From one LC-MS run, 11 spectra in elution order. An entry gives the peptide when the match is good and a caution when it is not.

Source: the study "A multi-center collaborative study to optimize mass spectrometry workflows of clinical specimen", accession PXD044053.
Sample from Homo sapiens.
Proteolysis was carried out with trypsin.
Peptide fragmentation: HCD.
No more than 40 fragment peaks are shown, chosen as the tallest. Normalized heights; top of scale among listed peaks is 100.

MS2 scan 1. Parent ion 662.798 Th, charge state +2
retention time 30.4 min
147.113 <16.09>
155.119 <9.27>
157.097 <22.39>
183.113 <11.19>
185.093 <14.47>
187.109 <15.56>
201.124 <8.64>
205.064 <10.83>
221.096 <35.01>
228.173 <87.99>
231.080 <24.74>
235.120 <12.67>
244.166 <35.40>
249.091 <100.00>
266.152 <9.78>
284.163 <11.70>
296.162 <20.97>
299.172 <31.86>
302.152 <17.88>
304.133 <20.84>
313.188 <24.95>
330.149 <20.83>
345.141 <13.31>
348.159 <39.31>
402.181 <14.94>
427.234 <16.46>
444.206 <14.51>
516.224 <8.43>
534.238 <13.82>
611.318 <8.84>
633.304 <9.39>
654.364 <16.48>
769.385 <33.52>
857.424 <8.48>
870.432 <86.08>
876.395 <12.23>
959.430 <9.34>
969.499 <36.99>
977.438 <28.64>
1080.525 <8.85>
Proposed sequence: M[+15.9949]TVTDQVNC[+57.0215]P[+15.9949]K
Estimated probability: 35%
Lower-ranked matches: anything else 65%
Assigned peaks: 249.09 = b2 | 348.16 = b3 | 221.10 = a2 | 977.44 = y8 | 231.08 = b2-H2O | 330.15 = b3-H2O | 147.11 = y1 | 402.18 = y3-H2O | 185.09 = b2-CH4SO | 534.24 = y4 | 345.14 = internal TDQ | 876.40 = y7 | 284.16 = b3-CH4SO | 633.30 = y5 | 959.43 = y8-H2O | 516.22 = y4-H2O

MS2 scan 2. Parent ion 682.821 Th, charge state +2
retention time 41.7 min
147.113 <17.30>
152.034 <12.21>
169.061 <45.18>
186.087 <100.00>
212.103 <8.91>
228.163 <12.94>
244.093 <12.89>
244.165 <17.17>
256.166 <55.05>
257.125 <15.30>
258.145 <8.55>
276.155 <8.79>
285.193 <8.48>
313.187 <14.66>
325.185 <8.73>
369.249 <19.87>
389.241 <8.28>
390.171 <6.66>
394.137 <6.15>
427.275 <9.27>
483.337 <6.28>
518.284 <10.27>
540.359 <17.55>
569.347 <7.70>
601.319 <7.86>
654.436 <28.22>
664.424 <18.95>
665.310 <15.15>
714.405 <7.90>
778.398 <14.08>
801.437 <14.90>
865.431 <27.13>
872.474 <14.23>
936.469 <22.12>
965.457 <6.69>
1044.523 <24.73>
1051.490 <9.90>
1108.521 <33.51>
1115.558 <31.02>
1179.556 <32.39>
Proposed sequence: GQAGDASLM[+15.9949]ELEK
Estimated probability: 99%
Mods: oxidation on M9 | Protein: Disintegrin and metalloproteinase domain-containing protein 22 (ADAM22, Q9P0K1)
Assigned peaks: 186.09 = b2 | 169.06 = b2-NH3 | 1108.52 = y10 | 1179.56 = y11 | 1115.56 = y11-CH4SO | 865.43 = y7 | 1044.52 = y10-CH4SO | 936.47 = y8 | 147.11 = y1 | 257.13 = b3 | 665.31 = y5 | 801.44 = y7-CH4SO | 872.47 = y8-CH4SO | 778.40 = y6 | 244.09 = internal AGD | 518.28 = y4 | 1051.49 = y9 | 276.16 = y2 | 258.15 = y2-H2O | 389.24 = y3 | 714.41 = y6-CH4SO | 601.32 = y5-CH4SO | 390.17 = internal LM[+15.9949]E

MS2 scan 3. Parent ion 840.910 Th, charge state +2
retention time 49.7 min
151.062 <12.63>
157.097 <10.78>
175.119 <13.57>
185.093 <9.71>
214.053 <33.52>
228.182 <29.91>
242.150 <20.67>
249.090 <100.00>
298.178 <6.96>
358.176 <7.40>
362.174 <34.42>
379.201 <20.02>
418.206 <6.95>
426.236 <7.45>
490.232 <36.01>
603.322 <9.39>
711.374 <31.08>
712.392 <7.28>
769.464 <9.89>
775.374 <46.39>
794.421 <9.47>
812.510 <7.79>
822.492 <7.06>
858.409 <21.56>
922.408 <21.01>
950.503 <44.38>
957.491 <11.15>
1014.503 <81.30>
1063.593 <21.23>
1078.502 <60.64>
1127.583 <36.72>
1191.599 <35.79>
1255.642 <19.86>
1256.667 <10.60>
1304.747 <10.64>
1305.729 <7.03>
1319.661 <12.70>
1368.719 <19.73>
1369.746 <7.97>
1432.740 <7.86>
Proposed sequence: TM[+15.9949]LQIGVM[+31.9898]PMLNER
Estimated probability: 60%
Lower-ranked matches: TM[+15.9949]LQIGVMPM[+31.9898]LNER 25%
The site of the modification is ambiguous.
Protein: Phospholipid transfer protein (PLTP, P55058)
Assigned peaks (first sequence): 249.09 = b2 | 1078.50 = y9 | 490.23 = b4 | 1191.60 = y10 | 362.17 = b3 | 922.41 = y7 | 175.12 = y1 | 1319.66 = y11 | 185.09 = b2-CH4SO | 603.32 = b5 | 1432.74 = y12 | 426.24 = b4-CH4SO | 298.18 = b3-CH4SO | 418.21 = y3

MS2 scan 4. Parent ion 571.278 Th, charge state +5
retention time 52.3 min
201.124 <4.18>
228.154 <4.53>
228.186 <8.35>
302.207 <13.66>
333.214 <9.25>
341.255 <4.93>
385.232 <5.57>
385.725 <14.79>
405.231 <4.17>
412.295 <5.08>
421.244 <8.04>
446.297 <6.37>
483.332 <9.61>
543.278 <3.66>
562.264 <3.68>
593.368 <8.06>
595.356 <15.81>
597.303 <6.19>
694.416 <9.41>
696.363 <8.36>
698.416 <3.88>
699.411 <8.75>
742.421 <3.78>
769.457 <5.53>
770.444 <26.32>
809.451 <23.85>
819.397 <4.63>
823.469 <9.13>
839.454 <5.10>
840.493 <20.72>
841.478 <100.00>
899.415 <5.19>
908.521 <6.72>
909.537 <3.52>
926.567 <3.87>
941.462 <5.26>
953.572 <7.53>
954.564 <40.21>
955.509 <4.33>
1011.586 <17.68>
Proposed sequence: LVRPEVDVM[+15.9949]C[+57.0215]TAFHDNEETFLK[+58.0055]K
Estimated probability: 35%
Lower-ranked matches: anything else 65%
Assigned peaks: 809.45 = b7 | 595.36 = b5 | 694.42 = b6 | 333.21 = y2 | 823.47 = y6 | 593.37 = y4 | 908.52 = b8 | 446.30 = y3 | 899.42 = y14++ | 819.40 = y13++ | 405.23 = b7++

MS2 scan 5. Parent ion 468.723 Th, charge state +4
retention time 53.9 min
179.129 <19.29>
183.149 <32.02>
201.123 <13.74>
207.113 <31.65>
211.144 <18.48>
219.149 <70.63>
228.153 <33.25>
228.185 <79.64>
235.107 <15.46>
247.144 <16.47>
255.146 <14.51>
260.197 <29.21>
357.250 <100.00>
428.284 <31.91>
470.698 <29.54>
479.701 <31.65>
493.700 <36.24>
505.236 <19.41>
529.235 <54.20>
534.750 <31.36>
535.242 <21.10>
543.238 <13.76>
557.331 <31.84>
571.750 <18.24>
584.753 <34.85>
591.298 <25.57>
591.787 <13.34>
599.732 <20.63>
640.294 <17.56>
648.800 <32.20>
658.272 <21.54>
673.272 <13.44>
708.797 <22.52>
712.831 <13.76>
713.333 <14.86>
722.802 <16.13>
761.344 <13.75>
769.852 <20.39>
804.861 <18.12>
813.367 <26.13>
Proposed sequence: not identified

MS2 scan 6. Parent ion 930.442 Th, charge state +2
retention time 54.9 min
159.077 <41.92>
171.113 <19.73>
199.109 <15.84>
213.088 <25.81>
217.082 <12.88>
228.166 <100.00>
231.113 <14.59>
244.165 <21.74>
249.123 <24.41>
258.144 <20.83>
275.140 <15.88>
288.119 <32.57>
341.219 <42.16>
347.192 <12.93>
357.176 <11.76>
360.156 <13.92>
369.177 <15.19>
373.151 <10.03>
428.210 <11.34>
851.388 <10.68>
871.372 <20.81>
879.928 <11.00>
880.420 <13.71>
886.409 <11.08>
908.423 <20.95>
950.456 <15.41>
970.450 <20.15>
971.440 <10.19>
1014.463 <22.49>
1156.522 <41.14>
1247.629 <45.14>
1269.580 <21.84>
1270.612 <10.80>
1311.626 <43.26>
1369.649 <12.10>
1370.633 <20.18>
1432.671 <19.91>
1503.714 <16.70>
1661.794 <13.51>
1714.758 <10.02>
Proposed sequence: TPSAAYLWVGTGASEAEK plus a sodium ion in place of a proton (+21.982 Da), site not determined
Estimated probability: 40%
Lower-ranked matches: anything else 60%
Assigned peaks: 1156.52 = y11 | 258.14 = a3 | 871.37 = y9 | 970.45 = y10 | 1432.67 = y13 | 171.11 = a2 | 1503.71 = y14 | 199.11 = b2 | 1661.79 = y16 | 347.19 = y3 | 357.18 = b4 | 428.21 = b5 | 879.93 = y17++

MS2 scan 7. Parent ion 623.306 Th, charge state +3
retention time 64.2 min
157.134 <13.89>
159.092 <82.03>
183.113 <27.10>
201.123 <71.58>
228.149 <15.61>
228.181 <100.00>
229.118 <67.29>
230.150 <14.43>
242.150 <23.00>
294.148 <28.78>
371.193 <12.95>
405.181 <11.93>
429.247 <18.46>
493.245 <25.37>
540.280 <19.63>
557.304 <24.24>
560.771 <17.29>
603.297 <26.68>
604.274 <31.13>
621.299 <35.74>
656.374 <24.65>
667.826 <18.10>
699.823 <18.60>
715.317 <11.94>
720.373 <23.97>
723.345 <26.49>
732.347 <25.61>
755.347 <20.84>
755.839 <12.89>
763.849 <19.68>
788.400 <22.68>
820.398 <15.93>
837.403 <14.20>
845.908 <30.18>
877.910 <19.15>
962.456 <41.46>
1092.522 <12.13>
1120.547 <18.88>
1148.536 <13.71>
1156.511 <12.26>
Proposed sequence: LDLQEINNWVQAQM[+15.9949]K and a sodium ion in place of a proton (+21.982 Da), position not fixed by the fragments
Estimated probability: 90%
Protein: Pigment epithelium-derived factor (SERPINF1, P36955)
Assigned peaks: 159.09 = W immonium | 201.12 = a2 | 229.12 = b2 | 962.46 = b8 | 621.30 = y5 | 604.27 = y5-NH3 | 845.91 = y14-CH4SO++ | 294.15 = y2 | 493.25 = y4 | 656.37 = y6-CH4SO | 557.30 = y5-CH4SO | 720.37 = y6 | 242.15 = internal LQ | 788.40 = y13-CH4SO++ | 755.35 = y12-NH3++ | 763.85 = y12++ | 877.91 = y14++ | 1120.55 = a9 | 699.82 = y11++ | 429.25 = y4-CH4SO | 667.83 = y11-CH4SO++ | 820.40 = y13++ | 230.15 = y2-CH4SO | 1148.54 = b9 | 405.18 = y3-NH3

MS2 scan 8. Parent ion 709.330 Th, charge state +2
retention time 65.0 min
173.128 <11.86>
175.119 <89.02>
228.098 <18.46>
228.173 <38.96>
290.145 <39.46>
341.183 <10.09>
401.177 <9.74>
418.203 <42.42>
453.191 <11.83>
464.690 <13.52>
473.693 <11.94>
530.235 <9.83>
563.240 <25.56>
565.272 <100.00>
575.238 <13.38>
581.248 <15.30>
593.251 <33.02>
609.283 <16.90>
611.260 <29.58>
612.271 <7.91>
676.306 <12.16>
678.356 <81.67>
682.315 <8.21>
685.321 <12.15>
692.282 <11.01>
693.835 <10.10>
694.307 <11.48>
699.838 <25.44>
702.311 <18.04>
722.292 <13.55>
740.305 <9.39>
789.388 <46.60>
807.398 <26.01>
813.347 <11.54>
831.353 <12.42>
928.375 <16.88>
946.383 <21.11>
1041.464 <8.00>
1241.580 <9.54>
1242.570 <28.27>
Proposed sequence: ASSIIDELFQDR, carrying an aluminium ion in place of three protons (+23.958 Da) at an undetermined site
Estimated probability: 90%
Protein: Clusterin (CLU, P10909)
Assigned peaks: 565.27 = y4 | 175.12 = y1 | 678.36 = y5 | 789.39 = y6-H2O | 418.20 = y3 | 290.15 = y2 | 593.25 = b6-H2O | 611.26 = b6 | 807.40 = y6 | 946.38 = y7 | 228.10 = b3-H2O | 928.38 = y7-H2O | 722.29 = b7-H2O | 464.69 = y7-H2O++ | 473.69 = y7++ | 453.19 = internal SIID[+23.9581] | 341.18 = b4-H2O | 530.24 = y8++ | 401.18 = y3-NH3 | 1241.58 = y10-H2O | 740.31 = b7 | 1041.46 = y8-H2O

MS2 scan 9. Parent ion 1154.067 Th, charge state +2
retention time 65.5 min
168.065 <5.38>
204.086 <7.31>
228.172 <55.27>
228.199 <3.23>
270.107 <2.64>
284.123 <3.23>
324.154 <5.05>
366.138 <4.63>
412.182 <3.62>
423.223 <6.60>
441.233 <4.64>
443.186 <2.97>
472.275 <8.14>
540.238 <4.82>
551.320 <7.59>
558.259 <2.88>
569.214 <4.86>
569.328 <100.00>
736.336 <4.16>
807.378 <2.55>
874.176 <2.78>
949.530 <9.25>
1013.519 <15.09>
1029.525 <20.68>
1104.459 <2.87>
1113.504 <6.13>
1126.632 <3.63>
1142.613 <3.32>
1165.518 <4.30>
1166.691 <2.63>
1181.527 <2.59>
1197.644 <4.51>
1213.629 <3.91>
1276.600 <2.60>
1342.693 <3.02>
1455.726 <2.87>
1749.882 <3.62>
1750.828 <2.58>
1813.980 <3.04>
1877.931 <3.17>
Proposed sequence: GTEAAGAM[+15.9949]FLEAIPM[+31.9898]SIPPEVK
Estimated probability: 40%
Lower-ranked matches: anything else 60%
Assigned peaks: 569.33 = y5 | 228.17 = y2-H2O | 1029.53 = y9 | 472.28 = y4 | 551.32 = y5-H2O | 423.22 = internal PPEV | 324.15 = internal PPE | 540.24 = b7-H2O | 1165.52 = b12 | 412.18 = b5-H2O | 1749.88 = y15 | 1142.61 = y10 | 1877.93 = y17 | 1342.69 = y12 | 558.26 = internal PM[+31.9898]SIP | 270.11 = b3-H2O

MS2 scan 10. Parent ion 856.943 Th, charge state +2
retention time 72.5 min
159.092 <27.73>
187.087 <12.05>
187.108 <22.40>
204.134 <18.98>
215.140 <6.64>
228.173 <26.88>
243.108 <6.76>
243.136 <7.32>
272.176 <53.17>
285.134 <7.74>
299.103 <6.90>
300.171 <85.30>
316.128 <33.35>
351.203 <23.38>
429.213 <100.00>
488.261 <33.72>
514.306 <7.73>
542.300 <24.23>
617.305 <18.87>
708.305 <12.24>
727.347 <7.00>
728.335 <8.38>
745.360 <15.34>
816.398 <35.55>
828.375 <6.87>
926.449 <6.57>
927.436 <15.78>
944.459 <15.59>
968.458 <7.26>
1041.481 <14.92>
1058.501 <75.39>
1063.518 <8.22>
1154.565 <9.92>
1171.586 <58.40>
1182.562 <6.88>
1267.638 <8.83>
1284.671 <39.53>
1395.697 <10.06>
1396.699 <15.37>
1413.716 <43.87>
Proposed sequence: IWELLNQAQEHFGK
Estimated probability: 99%
Mods: none | Protein: Serotransferrin (TF, P02787)
Assigned peaks: 429.21 = b3 | 300.17 = b2 | 1058.50 = y9 | 1171.59 = y10 | 272.18 = a2 | 1413.72 = y12 | 1284.67 = y11 | 816.40 = y7 | 488.26 = y4 | 316.13 = internal WE | 159.09 = W immonium | 542.30 = b4 | 351.20 = y3 | 187.11 = y2-NH3 | 204.13 = y2 | 617.31 = y5 | 927.44 = y8-NH3 | 944.46 = y8 | 1396.70 = y12-NH3 | 745.36 = y6 | 1041.48 = y9-NH3 | 1395.70 = y12-H2O | 1154.57 = y10-NH3 | 1267.64 = y11-NH3 | 728.34 = y6-NH3 | 285.13 = internal HF | 514.31 = a4 | 243.14 = internal EL | 727.35 = y6-H2O | 243.11 = internal NQ | 215.14 = internal EL-CO | 926.45 = y8-H2O

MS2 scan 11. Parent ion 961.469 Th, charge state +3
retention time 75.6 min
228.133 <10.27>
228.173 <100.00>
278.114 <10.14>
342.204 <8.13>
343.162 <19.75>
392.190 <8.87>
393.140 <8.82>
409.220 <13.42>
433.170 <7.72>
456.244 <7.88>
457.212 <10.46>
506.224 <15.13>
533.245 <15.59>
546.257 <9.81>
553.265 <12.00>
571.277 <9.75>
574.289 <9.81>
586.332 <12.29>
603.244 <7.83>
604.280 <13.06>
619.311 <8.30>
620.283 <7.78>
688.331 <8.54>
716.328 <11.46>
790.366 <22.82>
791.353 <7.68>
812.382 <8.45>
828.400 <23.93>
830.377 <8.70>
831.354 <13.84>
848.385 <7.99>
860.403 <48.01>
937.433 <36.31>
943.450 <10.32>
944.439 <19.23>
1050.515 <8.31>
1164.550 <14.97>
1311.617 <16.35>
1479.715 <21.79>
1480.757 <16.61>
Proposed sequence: SDFTLLELNNAANPAFNLFWAGWDR
Estimated probability: 90%
Mods: none | Protein: Protease 1 (P15636)
Assigned peaks: 937.43 = y7 | 790.37 = y6 | 1479.72 = y12 | 1311.62 = y10 | 533.25 = y4 | 1164.55 = y9 | 604.28 = y5 | 546.26 = b5-H2O | 1050.52 = y8 | 433.17 = b4-H2O